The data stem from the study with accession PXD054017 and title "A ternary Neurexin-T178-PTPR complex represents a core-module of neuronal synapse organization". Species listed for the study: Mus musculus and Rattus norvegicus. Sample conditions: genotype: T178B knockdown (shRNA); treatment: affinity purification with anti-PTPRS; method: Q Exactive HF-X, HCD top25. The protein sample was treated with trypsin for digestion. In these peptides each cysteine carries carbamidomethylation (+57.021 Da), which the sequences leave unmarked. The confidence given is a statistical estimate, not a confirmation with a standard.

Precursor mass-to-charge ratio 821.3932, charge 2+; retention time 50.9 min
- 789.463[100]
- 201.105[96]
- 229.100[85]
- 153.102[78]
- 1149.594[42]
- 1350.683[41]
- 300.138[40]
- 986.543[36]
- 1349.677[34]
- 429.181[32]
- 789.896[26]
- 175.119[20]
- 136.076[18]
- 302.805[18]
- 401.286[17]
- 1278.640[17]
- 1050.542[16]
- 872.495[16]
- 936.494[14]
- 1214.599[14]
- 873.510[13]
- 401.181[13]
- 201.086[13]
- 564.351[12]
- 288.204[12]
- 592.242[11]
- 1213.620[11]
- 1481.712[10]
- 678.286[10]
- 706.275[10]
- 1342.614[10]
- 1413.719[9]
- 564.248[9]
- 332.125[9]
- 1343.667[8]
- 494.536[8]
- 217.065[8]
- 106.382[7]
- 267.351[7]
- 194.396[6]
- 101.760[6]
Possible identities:
* PMAEYNM[+15.9949]PQYILR | 0.99
Modifications: oxidation on M7; Molecular formula: C73H112N18O21S2; Calculated mass: 1640.7691 Da; Precursor mass error: +1.7 ppm; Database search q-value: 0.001; Order not fixed by the main ion series: P1-M2, P8-Q9
Annotated peaks: 136.076 imm Y | 175.119 y1 | 201.086 internal AE | 201.105 a2 | 229.100 b2 | 288.204 y2 | 300.138 b3 | 401.286 y3 | 429.181 b4 | 564.248 a5 | 564.351 y4 | 592.242 b5 | 789.463 y6 | 872.495 y7-64 | 936.494 y7 | 986.543 y8-64 | 1050.542 y8 | 1349.677 y11-64 | 1350.683 y11-64 iso1